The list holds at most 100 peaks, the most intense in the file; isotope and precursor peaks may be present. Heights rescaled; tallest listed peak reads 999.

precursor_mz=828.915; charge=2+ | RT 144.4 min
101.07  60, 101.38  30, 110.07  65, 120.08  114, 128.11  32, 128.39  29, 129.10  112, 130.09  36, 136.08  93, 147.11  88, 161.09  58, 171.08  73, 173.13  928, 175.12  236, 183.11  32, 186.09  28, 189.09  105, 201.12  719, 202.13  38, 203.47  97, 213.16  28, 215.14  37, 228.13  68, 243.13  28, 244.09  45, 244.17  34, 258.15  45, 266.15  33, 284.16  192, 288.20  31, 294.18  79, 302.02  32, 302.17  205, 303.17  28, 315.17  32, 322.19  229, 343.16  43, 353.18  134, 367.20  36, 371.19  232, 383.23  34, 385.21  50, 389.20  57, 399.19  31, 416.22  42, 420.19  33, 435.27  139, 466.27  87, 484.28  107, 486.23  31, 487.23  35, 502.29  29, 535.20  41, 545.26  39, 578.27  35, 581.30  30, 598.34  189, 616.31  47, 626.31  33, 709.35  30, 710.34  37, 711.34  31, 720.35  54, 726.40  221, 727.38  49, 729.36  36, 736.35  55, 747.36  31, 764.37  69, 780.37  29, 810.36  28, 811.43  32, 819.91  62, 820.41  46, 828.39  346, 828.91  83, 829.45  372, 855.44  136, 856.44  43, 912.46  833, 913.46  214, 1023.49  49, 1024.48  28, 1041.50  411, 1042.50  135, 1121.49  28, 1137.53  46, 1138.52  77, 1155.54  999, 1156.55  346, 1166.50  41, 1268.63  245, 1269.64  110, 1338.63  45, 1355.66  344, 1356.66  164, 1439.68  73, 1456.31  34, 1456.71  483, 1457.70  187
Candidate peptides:
- TVTSLNEGEQYLFR [confident, 99%]
Mods: none; Calculated monoisotopic mass: 1655.8155 Da; Intensity explained: 77%; Protein: Titin (TTN, Q8WZ42); Position in protein: 30622-30635; Observed mass: 1655.815 Da; Peptide ends: one end was not made by the enzyme; Residues the ladder does not order: T1-V2
What each peak is: 175.12 [y1] | 322.19 [y2] | 435.27 [y3] | 598.34 [y4] | 726.40 [y5] | 855.44 [y6] | 912.46 [y7] | 1041.50 [y8] | 1155.54 [y9] | 578.27 [y9++] | 1268.63 [y10] | 1355.66 [y11] | 1456.71 [y12] | 201.12 [b2] | 302.17 [b3] | 389.20 [b4] | 502.29 [b5] | 1023.49 [y8-H2O] | 1024.48 [y8-NH3] | 1137.53 [y9-H2O] | 1138.52 [y9-NH3] | 1338.63 [y11-NH3] | 1439.68 [y12-NH3] | 720.35 [y12-NH3++] | 183.11 [b2-H2O] | 284.16 [b3-H2O] | 371.19 [b4-H2O] | 484.28 [b5-H2O] | 173.13 [a2] | 819.91 [parent-H2O++] | 161.09 [internal TS-CO] | 171.08 [internal TS-H2O] | 189.09 [internal TS] | 228.13 [internal LN] | 244.09 [internal NE] | 315.17 [internal SLN] | 416.22 [internal TSLN] | 101.07 [immonium Q] | 120.08 [immonium F] | 136.08 [immonium Y] | 202.13 [b2 isotope] | 303.17 [b3 isotope] | 820.41 [parent-H2O++ isotope] | 856.44 [y6 isotope] | 913.46 [y7 isotope] | 1042.50 [y8 isotope] | 1156.55 [y9 isotope] | 1269.64 [y10 isotope] | 1356.66 [y11 isotope] | 1457.70 [y12 isotope]

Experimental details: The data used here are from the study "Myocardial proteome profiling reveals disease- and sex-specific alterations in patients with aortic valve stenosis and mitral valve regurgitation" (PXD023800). Sample species: Homo sapiens. Left ventricular myocardial biopsies from patients with aortic valve stenosis, mitral valve regurgitation and healthy donor hearts were profiled by label-free proteomics to find disease- and sex-specific protein changes. Individual samples were measured on an Orbitrap Fusion, and a pooled reference peptide mix from all groups was measured on a Q Exactive HF-X. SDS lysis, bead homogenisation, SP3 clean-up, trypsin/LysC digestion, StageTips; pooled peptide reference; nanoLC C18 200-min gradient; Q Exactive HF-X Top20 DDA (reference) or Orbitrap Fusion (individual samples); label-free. The sample: run type: pooled QC; method: Q Exactive HF-X, label-free data-dependent acquisition, unfractionated. Digestion: trypsin. Fragmentation: HCD.